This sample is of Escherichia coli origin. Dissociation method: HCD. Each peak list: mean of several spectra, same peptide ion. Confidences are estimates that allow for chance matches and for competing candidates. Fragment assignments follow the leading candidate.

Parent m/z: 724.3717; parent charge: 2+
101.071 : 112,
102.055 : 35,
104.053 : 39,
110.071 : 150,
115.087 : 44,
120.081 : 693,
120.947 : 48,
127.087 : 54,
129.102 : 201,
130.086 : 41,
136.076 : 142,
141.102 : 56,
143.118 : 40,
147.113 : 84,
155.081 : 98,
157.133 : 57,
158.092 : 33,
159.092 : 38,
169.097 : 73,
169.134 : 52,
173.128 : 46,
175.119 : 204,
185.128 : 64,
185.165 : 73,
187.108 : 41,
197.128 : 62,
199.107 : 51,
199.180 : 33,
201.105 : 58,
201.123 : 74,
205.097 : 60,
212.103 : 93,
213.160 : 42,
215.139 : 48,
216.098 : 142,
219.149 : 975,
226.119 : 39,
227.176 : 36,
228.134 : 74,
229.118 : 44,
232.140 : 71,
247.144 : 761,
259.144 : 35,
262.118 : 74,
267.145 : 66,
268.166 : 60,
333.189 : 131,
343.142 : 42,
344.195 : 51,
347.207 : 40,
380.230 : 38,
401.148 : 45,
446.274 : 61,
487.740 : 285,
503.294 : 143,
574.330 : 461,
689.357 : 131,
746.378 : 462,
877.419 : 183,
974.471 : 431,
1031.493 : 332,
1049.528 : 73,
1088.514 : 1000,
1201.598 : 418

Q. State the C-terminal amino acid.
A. That is arginine (R).

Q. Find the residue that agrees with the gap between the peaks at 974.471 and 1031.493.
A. Difference 57.022, in line with glycine (G) (residue mass 57.021).

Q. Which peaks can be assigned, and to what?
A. imm(F) 120.081, internal GP-CO 127.087, internal GP 155.081, y1-NH3 158.092, internal PV-CO 169.134, y1 175.119, internal VI-CO 185.165, internal PV 197.128, internal GGP 212.103, internal VI 213.160, internal LT 215.139, a2 219.149, internal IGG 228.134, y2 232.140, b2 247.144, y3 333.189, y4 446.274, y10++ 487.740, y5 503.294, y9 877.419, y10 974.471, y11 1031.493, y12 1088.514, y13 1201.598

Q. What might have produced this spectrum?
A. FVIGGPVGDCGLTGR (confident)

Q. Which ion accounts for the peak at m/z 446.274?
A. m/z 446.274 is assigned as y4, that is, the last 4 residues (LTGR), charge 1+.